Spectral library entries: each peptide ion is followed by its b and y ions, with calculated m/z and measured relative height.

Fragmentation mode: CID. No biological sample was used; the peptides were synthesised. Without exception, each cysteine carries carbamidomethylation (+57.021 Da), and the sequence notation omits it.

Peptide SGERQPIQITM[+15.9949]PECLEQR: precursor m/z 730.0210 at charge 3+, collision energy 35
273.156	3	y4++
274.103	4	b3+
303.178	52	y2+
328.162	5	b6++
353.171	7	y5++
384.704	16	b7++
430.204	16	b4+
432.220	59	y3+
448.733	53	b8++
466.219	372	y7++
505.275	147	b9++
539.736	133	y8++
545.304	31	y4+
555.799	206	b10++
558.263	55	b5+
590.260	126	y9++
629.316	424	b11++
646.802	131	y10++
655.316	10	b6+
677.843	15	b12++
705.335	76	y5+
710.832	70	y11++
742.364	16	b13++
767.374	3	y12++
768.400	96	b7+
815.900	21	y13++
822.379	34	b14++
834.377	27	y6+
878.921	59	b15++
879.929	27	y14++
896.458	124	b8+
931.430	999	y7+
943.443	64	b16++
957.980	7	y15++
1007.472	46	b17++
1009.543	108	b9+
1022.501	6	y16++
1078.466	127	y8+
1110.590	48	b10+
1179.513	96	y9+
1257.626	132	b11+
1292.597	32	y10+
1420.656	5	y11+

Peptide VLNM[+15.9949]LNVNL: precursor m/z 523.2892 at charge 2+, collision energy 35
213.160	27	b2+
246.145	522	y2+
327.203	85	b3+
345.213	698	y3+
459.256	663	y4+
474.238	224	b4+
572.340	129	y5+
587.322	693	b5+
701.365	999	b6+
719.376	85	y6+
800.433	815	b7+
833.419	38	y7+
914.476	537	b8+
946.503	2	y8+

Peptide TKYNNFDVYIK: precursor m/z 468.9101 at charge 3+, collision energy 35
147.113	27	y1+
197.110	2	b3++
212.134	20	y3++
230.150	70	b2+
254.132	4	b4++
260.197	25	y2+
261.668	39	y4++
311.153	99	b5++
319.181	16	y5++
384.687	486	b6++
392.716	148	y6++
393.213	148	b3+
423.260	217	y3+
442.201	143	b7++
449.737	113	y7++
491.735	44	b8++
506.759	11	y8++
507.256	25	b4+
522.329	244	y4+
573.267	21	b9++
588.290	153	y9++
621.299	140	b5+
629.809	44	b10++
637.356	999	y5+
652.338	22	y10++
768.367	14	b6+
784.424	103	y6+
883.394	17	b7+
898.467	4	y7+
982.463	3	b8+
1012.510	2	y8+
1145.526	5	b9+

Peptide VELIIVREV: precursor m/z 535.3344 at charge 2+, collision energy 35
229.118	484	b2+
247.129	63	y2+
308.195	9	y5++
342.202	365	b3+
403.230	361	y3+
412.274	77	b7++
421.279	200	y7++
455.286	568	b4+
476.795	459	b8++
485.800	131	y8++
502.298	639	y4+
568.370	361	b5+
615.382	999	y5+
667.439	218	b6+
728.466	405	y6+
823.540	397	b7+
841.551	652	y7+
952.583	147	b8+
970.593	25	y8+